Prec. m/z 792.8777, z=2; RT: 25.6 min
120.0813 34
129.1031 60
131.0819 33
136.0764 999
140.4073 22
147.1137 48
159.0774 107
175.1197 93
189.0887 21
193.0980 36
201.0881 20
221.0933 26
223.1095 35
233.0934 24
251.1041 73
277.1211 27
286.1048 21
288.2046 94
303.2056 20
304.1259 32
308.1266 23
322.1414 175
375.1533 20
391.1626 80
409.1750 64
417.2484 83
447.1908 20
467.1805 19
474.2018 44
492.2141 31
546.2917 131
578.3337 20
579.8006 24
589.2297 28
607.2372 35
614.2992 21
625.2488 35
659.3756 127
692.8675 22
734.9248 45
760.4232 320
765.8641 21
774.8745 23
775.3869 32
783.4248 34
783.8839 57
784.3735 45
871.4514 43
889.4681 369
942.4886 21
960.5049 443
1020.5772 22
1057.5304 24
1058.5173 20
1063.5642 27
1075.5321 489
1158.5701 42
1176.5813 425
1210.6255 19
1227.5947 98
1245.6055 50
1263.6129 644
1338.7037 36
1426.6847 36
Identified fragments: 175.1197 is y1, 288.2046 is y2, 417.2484 is y3, 546.2917 is y4, 659.3756 is y5, 760.4232 is y6, 889.4681 is y7, 960.5049 is y8, 1075.5321 is y9, 1176.5813 is y10, 1263.6129 is y11, 1426.6847 is y12, 159.0774 is b2, 322.1414 is b3, 409.1750 is b4, 625.2488 is b6, 871.4514 is y7-18, 942.4886 is y8-18, 1057.5304 is y9-18, 1158.5701 is y10-18, 1245.6055 is y11-18, 391.1626 is b4-18, 492.2141 is b5-18, 607.2372 is b6-18, 131.0819 is a2, 189.0887 is int ST, 193.0980 is int GY-28, 201.0881 is int AE, 221.0933 is int GY, 223.1095 is int YS-28, 233.0934 is int YS-18, 251.1041 is int YS, 308.1266 is int GYS, 375.1533 is int STDA, 467.1805 is int YSTD, 136.0764 is imm Y
Candidate: TGYSTDAETLEELR
Assignment confidence: firm, 99%
Elemental formula: C66H105N17O28; Monoisotopic mass: 1583.7315 Da; Share of listed intensity explained: 85%; Bond coverage: 12 of 13; Organism: Acididesulfobacillus acetoxydans; Observed mass: 1583.741 Da; Order not fixed by the main ion series: T1-G2

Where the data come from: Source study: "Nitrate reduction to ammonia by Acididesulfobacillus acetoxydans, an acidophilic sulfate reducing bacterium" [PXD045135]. The sample was prepared from Acididesulfobacillus acetoxydans. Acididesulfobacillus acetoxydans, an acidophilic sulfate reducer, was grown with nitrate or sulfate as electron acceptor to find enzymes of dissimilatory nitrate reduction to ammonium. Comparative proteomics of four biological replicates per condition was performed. The sample: strain: DSM 29876; material: cells; medium: anoxic basal medium with glycerol and yeast extract; time: mid-exponential phase; treatment: nitrate as electron acceptor (20 mM nitrate). Protease used: trypsin. Instrument used: Orbitrap Exploris 480. Fragmentation used: HCD.